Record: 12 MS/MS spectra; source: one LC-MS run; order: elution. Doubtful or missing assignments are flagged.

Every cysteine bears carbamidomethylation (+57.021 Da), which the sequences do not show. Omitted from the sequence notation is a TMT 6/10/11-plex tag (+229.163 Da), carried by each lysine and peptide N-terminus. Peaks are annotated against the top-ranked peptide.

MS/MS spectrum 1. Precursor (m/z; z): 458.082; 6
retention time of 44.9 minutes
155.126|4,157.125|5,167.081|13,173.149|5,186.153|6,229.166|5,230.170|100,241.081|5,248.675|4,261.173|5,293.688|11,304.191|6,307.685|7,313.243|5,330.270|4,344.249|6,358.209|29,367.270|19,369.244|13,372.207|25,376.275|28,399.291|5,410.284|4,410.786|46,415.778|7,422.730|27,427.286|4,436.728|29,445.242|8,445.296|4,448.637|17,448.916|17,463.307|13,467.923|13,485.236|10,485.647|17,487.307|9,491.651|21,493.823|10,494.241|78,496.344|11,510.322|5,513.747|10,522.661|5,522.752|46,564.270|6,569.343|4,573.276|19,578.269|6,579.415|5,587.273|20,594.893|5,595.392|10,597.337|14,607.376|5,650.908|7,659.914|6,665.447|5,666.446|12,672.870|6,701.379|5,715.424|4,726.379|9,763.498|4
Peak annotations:
  376.275 y1
  367.270 y2 2+
  307.685 b3 2+
  372.207 b4 2+
  436.728 b5 2+
  494.241 b6 2+
  522.752 b7 2+
  587.273 b8 2+
  493.823 y5-H3PO4 2+
  597.337 b3-NH3
  726.379 b4-NH3
  485.236 b6-H2O 2+
  513.747 b7-H2O 2+
  578.269 b8-H2O 2+
  230.170 whole tag
Proposed peptides: {"RPMEEDGEEKSPS[Phospho]KK": "medium, 70%", "RPMEEDGEEKS[Phospho]PSKK": "very low, 30%"}
Same sequence; the site is what is uncertain.
Protein's organism: Homo sapiens

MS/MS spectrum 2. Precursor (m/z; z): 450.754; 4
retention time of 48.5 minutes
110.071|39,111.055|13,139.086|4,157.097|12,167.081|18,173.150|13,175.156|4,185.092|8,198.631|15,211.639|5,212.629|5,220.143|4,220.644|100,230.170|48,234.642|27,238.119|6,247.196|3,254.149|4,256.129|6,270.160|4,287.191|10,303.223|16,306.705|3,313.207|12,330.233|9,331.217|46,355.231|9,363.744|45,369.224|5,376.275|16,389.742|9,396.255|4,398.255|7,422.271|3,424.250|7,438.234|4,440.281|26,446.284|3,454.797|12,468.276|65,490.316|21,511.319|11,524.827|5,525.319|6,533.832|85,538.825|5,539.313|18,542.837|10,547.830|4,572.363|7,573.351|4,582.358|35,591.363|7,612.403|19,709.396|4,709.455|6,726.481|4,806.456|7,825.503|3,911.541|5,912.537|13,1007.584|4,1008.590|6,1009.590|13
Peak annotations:
  376.275 y1
  726.481 y4
  363.744 y4 2+
  331.217 b1
  468.276 b2
  234.642 b2 2+
  539.313 b3
  270.160 b3 2+
  612.403 y3-NH3
  306.705 y3-NH3 2+
  709.455 y4-NH3
  355.231 y4-NH3 2+
  398.255 y5-H3PO4 2+
  438.234 y5-H2O 2+
  454.797 y6-H3PO4 2+
  490.316 y7-H3PO4 2+
  533.832 y8-H3PO4 2+
  582.358 y9-H3PO4 2+
  303.223 a1
  440.281 a2
  511.319 a3
  157.097 int. PS-CO
  167.081 int. PS-H2O
  185.092 int. PS
  238.119 int. APS-H2O
  256.129 int. APS
  110.071 H immonium
  230.170 whole tag
Proposed peptides: {"THAPSALS[Phospho]PPRK": "high, 99%"}
Mods: phosphorylation on S8; Molecular formula: C71[13C]8H133N20[15N]2O23P; Protein's organism: Homo sapiens

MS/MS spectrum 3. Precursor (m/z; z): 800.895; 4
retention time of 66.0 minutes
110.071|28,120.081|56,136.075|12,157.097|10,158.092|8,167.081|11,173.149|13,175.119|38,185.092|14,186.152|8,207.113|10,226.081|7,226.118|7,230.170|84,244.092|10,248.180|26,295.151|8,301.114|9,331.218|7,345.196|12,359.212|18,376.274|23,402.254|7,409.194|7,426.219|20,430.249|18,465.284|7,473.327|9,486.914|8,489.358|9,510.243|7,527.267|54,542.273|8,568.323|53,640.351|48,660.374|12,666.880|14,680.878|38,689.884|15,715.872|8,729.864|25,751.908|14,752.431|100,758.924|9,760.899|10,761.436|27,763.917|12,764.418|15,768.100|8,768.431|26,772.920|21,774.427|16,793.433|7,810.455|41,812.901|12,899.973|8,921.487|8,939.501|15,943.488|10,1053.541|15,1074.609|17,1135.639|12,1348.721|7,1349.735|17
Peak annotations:
  175.119 y1
  426.219 y4
  527.267 y5
  640.351 y6
  810.455 y8
  939.501 y9
  1053.541 y10
  345.196 b1
  660.374 b4
  465.284 b6 2+
  729.864 b10 2+
  486.914 b10 3+
  158.092 y1-NH3
  295.151 y2-NH3
  409.194 y4-NH3
  510.243 y5-NH3
  793.433 y8-NH3
  921.487 y9-H2O
  1135.639 b8-H3PO4
  568.323 b8-H3PO4 2+
  680.878 b10-H3PO4 2+
  772.920 b12-H3PO4 2+
  812.901 b12-H2O 2+
  157.097 int. PS-CO
  167.081 int. PS-H2O
  185.092 int. PS
  226.081 int. NE-H2O
  226.118 int. PQ
  244.092 int. NE
  301.114 int. NEG
  110.071 H immonium
  120.081 F immonium
  230.170 whole tag
Proposed peptides: {"DTTLIRHS[Phospho]PQPSPSSSFNEGLLTGGHR": "fairly high, 90%", "DT[Phospho]TLIRHSPQPSPSSSFNEGLLTGGHR": "very low, 5%"}
Same sequence; the site is what is uncertain.
Mods: phosphorylation on S8; Molecular formula: C131[13C]4H216N40[15N]O47P; Protein's organism: Homo sapiens

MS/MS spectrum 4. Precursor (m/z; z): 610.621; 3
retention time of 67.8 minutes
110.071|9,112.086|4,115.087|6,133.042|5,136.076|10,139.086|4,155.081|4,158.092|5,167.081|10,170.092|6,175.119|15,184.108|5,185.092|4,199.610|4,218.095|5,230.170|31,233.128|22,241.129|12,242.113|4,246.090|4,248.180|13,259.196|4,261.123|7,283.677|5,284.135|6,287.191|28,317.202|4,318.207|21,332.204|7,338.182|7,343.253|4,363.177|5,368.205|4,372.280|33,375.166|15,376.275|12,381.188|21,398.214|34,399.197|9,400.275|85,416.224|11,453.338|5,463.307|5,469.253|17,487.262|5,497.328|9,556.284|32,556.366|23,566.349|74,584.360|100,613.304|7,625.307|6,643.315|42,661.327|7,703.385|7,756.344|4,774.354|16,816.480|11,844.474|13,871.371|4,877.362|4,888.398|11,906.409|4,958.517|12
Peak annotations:
  175.119 y1
  416.224 y4
  487.262 y5
  287.191 b1
  400.275 b2
  497.328 b3
  584.360 b4
  844.474 b6
  958.517 b7
  158.092 y1-NH3
  398.214 y4-H2O
  399.197 y4-NH3
  199.610 y4-H2O 2+
  469.253 y5-H2O
  556.284 y6-H3PO4
  643.315 y7-H3PO4
  774.354 y8-H3PO4
  888.398 y9-H3PO4
  566.349 b4-H2O
  259.196 a1
  372.280 a2
  556.366 a4
  816.480 a6
  155.081 int. PG
  167.081 int. PS-H2O
  185.092 int. PS
  218.095 int. NM-CO
  233.128 int. PY-CO
  242.113 int. PGS
  246.090 int. NM
  261.123 int. PY
  375.166 int. PYN
  112.086 R-NH3 immonium
  136.076 Y immonium
  230.170 whole tag
Proposed peptides: {"GLPSPYNMSS[Phospho]APGSR": "fairly high, 90%", "GLPSPYNMSSAPGS[Phospho]R": "very low, 5%"}
Same sequence; the site is what is uncertain.
Mods: phosphorylation on S10; Molecular formula: C72[13C]4H122N20[15N]O27PS; Protein's organism: Homo sapiens

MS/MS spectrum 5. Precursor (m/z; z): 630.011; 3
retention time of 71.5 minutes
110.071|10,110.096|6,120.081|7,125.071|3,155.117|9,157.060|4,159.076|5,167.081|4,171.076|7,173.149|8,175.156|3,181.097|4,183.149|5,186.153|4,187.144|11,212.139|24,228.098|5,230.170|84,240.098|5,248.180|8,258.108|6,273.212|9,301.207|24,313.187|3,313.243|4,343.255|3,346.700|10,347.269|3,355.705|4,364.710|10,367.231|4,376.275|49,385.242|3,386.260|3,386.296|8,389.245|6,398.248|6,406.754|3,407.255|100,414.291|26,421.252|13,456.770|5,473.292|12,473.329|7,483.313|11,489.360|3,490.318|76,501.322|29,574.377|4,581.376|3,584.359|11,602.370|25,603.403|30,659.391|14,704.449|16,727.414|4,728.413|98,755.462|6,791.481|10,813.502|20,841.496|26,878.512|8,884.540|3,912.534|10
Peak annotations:
  376.275 y1
  490.318 y2
  603.403 y3
  704.449 y4
  791.481 y5
  878.512 y6
  301.207 b1
  414.291 b2
  501.322 b3
  602.370 b4
  659.391 b5
  473.292 y2-NH3
  483.313 b3-H2O
  584.359 b4-H2O
  728.413 b6-H3PO4
  841.496 b7-H3PO4
  912.534 b8-H3PO4
  273.212 a1
  386.296 a2
  473.329 a3
  574.377 a4
  159.076 int. TG
  230.170 whole tag
Proposed peptides: {"AISTGS[Phospho]LASSTLNK": "high, 99%"}
Mods: phosphorylation on S6; Molecular formula: C72[13C]8H141N18[15N]2O29P; Protein's organism: Homo sapiens

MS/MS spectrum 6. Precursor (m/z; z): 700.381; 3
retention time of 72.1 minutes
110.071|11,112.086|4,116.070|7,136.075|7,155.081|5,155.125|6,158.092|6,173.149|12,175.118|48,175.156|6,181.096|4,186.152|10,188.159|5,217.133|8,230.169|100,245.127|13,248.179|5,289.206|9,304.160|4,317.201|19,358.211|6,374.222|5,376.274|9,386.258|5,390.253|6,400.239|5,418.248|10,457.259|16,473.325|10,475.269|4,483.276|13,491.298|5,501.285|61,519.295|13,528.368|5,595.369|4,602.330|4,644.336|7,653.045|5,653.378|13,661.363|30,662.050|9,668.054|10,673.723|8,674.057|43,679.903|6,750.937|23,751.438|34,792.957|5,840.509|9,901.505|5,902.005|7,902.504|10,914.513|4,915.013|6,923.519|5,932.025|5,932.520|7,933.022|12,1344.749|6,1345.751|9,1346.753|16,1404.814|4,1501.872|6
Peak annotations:
  175.118 y1
  304.160 y2
  661.363 y5
  750.937 y12 2+
  317.201 b1
  418.248 b2
  158.092 y1-NH3
  644.336 y5-NH3
  400.239 b2-H2O
  501.285 b3-H3PO4
  792.957 b12-H3PO4 2+
  289.206 a1
  390.253 a2
  358.211 int. PFL
  528.368 int. GIK
  112.086 R-NH3 immonium
  230.169 whole tag
  751.438 y12 2+ iso1
Proposed peptides: {"STT[Phospho]PGGTGIKPFLER": "medium, 65%", "STTPGGT[Phospho]GIKPFLER": "very low, 30%"}
Same sequence; the site is what is uncertain.
Protein's organism: Homo sapiens

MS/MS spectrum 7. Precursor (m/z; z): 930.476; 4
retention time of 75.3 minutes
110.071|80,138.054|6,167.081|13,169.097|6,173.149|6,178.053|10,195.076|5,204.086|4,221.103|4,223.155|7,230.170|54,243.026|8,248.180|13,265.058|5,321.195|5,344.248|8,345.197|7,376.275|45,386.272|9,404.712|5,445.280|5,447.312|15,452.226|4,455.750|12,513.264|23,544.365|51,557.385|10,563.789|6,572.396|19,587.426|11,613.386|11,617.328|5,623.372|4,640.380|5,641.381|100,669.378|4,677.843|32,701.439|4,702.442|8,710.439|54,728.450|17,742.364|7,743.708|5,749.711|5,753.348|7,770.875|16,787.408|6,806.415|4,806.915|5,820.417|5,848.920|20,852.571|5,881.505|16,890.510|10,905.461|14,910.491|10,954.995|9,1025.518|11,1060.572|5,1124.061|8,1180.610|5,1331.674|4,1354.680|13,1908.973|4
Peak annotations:
  376.275 y1
  447.312 y2
  544.365 y3
  404.712 y5 2+
  386.272 b1
  910.491 b6
  455.750 b6 2+
  1025.518 b7
  513.264 b7 2+
  563.789 b8 2+
  1354.680 b10
  677.843 b10 2+
  742.364 b11 2+
  770.875 b12 2+
  820.417 b13 2+
  848.920 b14 2+
  905.461 b15 2+
  1908.973 b16
  954.995 b16 2+
  1124.061 b19 2+
  749.711 b19 3+
  1180.610 b20 2+
  787.408 b20 3+
  613.386 y4-H3PO4
  710.439 y5-H3PO4
  169.097 int. PA
  265.058 int. PS[Phospho]
  452.226 int. HSNI
  110.071 H immonium
  230.170 whole tag
Proposed peptides: {"RPTPNDDTLDEGVGLVHSNIATEHIPS[Phospho]PAK": "fairly high, 95%"}
Mods: phosphorylation on S27; Molecular formula: C152[13C]8H259N42[15N]2O55P; Protein's organism: Homo sapiens

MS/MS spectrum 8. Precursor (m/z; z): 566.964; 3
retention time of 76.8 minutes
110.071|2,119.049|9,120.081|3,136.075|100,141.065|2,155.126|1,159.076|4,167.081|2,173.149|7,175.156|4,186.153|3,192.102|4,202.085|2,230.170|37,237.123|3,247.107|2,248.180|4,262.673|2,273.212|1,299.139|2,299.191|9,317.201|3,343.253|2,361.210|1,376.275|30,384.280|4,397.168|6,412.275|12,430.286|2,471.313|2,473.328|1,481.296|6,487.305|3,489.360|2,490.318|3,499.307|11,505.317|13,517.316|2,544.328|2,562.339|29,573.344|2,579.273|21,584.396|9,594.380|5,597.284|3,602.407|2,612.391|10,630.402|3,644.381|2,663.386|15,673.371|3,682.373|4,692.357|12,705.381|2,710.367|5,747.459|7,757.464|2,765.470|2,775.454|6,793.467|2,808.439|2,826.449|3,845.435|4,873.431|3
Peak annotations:
  376.275 y1
  505.317 y2
  562.339 y3
  663.386 y4
  826.449 y5
  397.168 b1
  597.284 b3
  710.367 b4
  873.431 b5
  487.305 y2-H2O
  544.328 y3-H2O
  808.439 y5-H2O
  412.275 b2-H3PO4
  499.307 b3-H3PO4
  579.273 b3-H2O
  612.391 b4-H3PO4
  692.357 b4-H2O
  775.454 b5-H3PO4
  682.373 a4
  845.435 a5
  141.065 int. TG-H2O
  159.076 int. TG
  136.075 Y immonium
  230.170 whole tag
Proposed peptides: {"S[Phospho]ISLYYTGEK": "fairly high, 90%", "SIS[Phospho]LYYTGEK": "very low, 5%"}
Same sequence; the site is what is uncertain.
Mods: phosphorylation on S1; Molecular formula: C69[13C]8H122N13[15N]2O25P; Protein's organism: Homo sapiens

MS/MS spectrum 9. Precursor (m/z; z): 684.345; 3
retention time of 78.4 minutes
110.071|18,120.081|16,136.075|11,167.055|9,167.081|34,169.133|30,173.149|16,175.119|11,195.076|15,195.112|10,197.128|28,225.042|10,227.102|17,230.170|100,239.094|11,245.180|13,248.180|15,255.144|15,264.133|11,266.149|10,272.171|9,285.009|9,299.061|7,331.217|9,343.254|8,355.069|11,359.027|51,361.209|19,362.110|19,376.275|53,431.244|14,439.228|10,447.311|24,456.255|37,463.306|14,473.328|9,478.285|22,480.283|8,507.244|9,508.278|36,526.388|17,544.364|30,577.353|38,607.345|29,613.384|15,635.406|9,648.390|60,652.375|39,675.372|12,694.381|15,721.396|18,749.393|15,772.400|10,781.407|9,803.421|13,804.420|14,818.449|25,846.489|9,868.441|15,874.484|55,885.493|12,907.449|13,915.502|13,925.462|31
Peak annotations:
  175.119 y1
  272.171 y2
  456.255 y4
  652.375 y6
  507.244 y9 2+
  361.209 b1
  508.278 b2
  607.345 b3
  694.381 b4
  781.407 b5
  868.441 b6
  925.462 b7
  255.144 y2-NH3
  439.228 y4-NH3
  721.396 y7-H3PO4
  818.449 y8-H3PO4
  915.502 y9-H3PO4
  907.449 b7-H2O
  480.283 a2
  362.110 int. PPS[Phospho]
  120.081 F immonium
  230.170 whole tag
Proposed peptides: {"MFVSSSGLPPS[Phospho]PVPSPR": "high, 99%"}
Mods: phosphorylation on S11; Molecular formula: C86[13C]4H145N21[15N]O28PS; Protein's organism: Homo sapiens

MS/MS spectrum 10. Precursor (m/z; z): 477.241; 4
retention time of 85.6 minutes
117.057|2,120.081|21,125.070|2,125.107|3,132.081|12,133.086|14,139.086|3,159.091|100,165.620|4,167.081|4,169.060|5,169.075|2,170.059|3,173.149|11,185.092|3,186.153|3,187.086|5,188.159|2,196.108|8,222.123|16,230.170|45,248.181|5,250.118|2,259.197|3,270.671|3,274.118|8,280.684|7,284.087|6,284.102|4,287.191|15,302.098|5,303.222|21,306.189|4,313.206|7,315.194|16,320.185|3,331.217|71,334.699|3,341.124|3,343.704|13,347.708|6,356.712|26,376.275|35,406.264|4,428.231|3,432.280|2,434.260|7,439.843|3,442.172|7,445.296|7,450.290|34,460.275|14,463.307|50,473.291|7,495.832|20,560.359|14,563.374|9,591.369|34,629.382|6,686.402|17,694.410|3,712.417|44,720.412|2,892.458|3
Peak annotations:
  376.275 y1
  463.307 y2
  560.359 y3
  280.684 y3 2+
  331.217 b1
  591.369 b3
  720.412 b4
  892.458 b6
  445.296 y2-H2O
  629.382 y4-H3PO4
  315.194 y4-H3PO4 2+
  460.275 b2-H2O
  303.222 a1
  450.290 a2
  563.374 a3
  167.081 int. PS-H2O
  185.092 int. PS
  284.087 int. EGD-H2O
  302.098 int. EGD
  120.081 F immonium
  159.091 W immonium
  230.170 whole tag
Proposed peptides: {"TFLEGDWTS[Phospho]PSK": "high, 98%"}
Mods: phosphorylation on S9; Molecular formula: C78[13C]8H131N16[15N]2O28P; Protein's organism: Homo sapiens

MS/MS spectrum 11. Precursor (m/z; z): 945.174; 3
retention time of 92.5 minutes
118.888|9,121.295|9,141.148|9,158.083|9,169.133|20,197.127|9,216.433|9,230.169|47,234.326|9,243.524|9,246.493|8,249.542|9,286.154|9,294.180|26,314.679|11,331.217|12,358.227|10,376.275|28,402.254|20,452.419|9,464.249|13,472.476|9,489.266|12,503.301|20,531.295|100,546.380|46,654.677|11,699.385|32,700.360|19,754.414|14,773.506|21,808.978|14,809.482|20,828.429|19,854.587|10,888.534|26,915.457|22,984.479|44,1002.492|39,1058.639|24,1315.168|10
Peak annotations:
  376.275 y1
  546.380 y3
  773.506 y5
  888.534 y6
  1058.639 y8
  331.217 b1
  402.254 b2
  531.295 b3
  699.385 b5
  828.429 b6
  915.457 b7
  1002.492 b8
  984.479 b8-H2O
  503.301 a3
  169.133 int. VP-CO
  197.127 int. VP
  294.180 int. VPP
  230.169 whole tag
Proposed peptides: {"TAEPAESSVPPVTS[Phospho]IGIDNLGLK": "low, 55%", "TAEPAESSVPPVT[Phospho]SIGIDNLGLK": "low, 45%"}
Same sequence; the site is what is uncertain.
Protein's organism: Homo sapiens

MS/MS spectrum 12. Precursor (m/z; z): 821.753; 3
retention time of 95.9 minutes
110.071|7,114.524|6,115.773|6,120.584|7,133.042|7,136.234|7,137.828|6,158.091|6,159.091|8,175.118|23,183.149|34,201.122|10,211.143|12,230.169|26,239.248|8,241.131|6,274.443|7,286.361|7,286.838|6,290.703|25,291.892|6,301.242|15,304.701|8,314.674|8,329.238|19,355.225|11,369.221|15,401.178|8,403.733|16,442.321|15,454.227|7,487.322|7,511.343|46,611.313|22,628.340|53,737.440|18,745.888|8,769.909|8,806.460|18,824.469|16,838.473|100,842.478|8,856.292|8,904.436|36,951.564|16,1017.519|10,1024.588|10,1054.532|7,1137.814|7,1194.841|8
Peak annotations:
  175.118 y1
  628.340 y5
  314.674 y5 2+
  838.473 y7
  951.564 y8
  329.238 b1
  442.321 b2
  158.091 y1-NH3
  401.178 y3-NH3
  611.313 y5-NH3
  511.343 b3-H3PO4
  737.440 b5-H3PO4
  824.469 b6-H3PO4
  904.436 b6-H2O
  1017.519 b7-H2O
  1024.588 b8-H3PO4
  301.242 a1
  183.149 int. IP-CO
  201.122 int. SL
  211.143 int. IP
  454.227 int. PLNE
  133.042 C(cam) immonium
  230.169 whole tag
Proposed peptides: {"VLS[Phospho]PESLSCTEIPIPLNER": "high, 99%"}
Mods: phosphorylation on S3; Molecular formula: C101[13C]4H177N25[15N]O37PS; Protein's organism: Homo sapiens

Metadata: The specimen is from Homo sapiens. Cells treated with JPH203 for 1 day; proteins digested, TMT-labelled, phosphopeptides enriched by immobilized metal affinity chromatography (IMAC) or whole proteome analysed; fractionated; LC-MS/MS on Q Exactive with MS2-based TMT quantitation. Sample conditions: strain: HuCCT1; material: biliary tract cancer cells; extract: IMAC phosphopeptide enrichment. Digestion: trypsin. Run on Q Exactive.